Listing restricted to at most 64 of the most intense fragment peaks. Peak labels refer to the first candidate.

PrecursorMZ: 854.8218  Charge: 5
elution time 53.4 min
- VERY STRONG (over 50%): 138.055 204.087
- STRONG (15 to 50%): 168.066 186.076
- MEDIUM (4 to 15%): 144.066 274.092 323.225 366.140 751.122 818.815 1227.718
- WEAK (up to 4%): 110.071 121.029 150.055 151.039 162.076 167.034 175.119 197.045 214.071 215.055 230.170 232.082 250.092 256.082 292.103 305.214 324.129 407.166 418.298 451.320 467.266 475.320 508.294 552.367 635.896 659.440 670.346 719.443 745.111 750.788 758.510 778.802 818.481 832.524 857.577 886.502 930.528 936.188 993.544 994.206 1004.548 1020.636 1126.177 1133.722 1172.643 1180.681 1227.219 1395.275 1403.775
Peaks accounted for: HexNAc fragment oxonium = 138.055 | HexNAc oxonium = 204.087 | HexNAc-2H2O oxonium = 168.066 | HexNAc-H2O oxonium = 186.076 | HexNAc fragment oxonium = 144.066 | HexHexNAc oxonium = 366.140 | Y1+++ isotope = 818.815 | Y0+++ isotope = 751.122 | Y1++ isotope = 1227.718 | Y1+++ = 818.481 | Y0+++ = 750.788 | Imm-H = 110.071 | Y1++ = 1227.219 | y2 = 552.367 | b7 = 1133.722 | b1 = 418.298 | b5 = 857.577 | b4 = 758.510 | y1 = 451.320 | cleaved tag = 305.214 | b3 = 659.440 | b6 = 1020.636 | Y4+++ = 994.206 | b8++ = 635.896
Proposed sequence: (tmtpro)-LLQVVYLHSNNITK(tmtpro), glycosylated (about 2020 Da of glycan, composition uncertain) (confidence 0.90)
Precursor neutral mass: 4269.073 Da

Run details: The sample is from Homo sapiens. Conditions of this sample: material: aortic valve leaflet; extract: guanidine HCl extract, glycopeptide enriched (HILIC-Z); multiplexed groups: control valve, noncalcified and calcified regions of diseased valve, pooled reference. The protein sample was treated with trypsin for digestion. Mass spectrometer Orbitrap Ascend, fragmentation HCD.